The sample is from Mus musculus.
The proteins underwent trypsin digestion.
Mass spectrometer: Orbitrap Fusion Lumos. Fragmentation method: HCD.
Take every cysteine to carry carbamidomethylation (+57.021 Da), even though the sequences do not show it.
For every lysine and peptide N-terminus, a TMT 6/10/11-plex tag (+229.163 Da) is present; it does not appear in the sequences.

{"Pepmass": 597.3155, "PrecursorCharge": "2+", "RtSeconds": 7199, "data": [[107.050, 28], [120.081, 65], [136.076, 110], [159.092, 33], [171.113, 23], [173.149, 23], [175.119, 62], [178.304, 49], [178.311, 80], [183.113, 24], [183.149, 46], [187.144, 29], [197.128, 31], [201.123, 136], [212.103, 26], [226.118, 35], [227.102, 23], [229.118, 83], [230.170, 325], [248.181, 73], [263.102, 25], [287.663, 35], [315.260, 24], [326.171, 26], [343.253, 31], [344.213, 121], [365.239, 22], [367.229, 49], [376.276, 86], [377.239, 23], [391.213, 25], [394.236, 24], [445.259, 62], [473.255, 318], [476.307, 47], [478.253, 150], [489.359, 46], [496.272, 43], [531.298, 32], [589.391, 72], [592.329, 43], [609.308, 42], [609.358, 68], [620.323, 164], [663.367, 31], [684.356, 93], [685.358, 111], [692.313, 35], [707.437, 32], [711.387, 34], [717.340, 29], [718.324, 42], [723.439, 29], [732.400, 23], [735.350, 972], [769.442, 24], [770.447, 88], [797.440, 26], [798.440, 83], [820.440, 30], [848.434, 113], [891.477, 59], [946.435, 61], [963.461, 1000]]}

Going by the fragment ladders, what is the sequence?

Precursor: m/z 597.3155; charge: 2+; neutral mass: 1192.616 Da.

b series, read from the N-terminus, beginning at a proton (1.007):
b1 344.213: +343.206 = N with the terminal +229.16
b2 473.255: +129.042 = E
b3 620.323: +147.068 = F
b4 735.350: +115.027 = D
b5 848.434: +113.084 = L/I
b6 963.461: +115.027 = D
How far from the last b ion to MH+ minus water? 212.15 = a mass that would fit L/I + V

Putting the steps together: NEFDLD<212.15>. This is not a full sequence. L is written for L/I.

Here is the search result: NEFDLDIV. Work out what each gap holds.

IV weighs 212.152, for the gap of 212.15.
The whole peptide comes to 1192.618 Da, against 1192.616 measured.

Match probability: 0.98
What each peak is:
imm F	120.08
internal-DL-CO	201.12
internal-DL	229.12
intact tag	230.17
internal-FD	263.10
b1	344.21
a2	445.26
b2	473.26
a3	592.33
b3	620.32
b4-H2O	717.34
b4-NH3	718.32
b4	735.35
a5	820.44
b5	848.43
b6-NH3	946.44
b6	963.46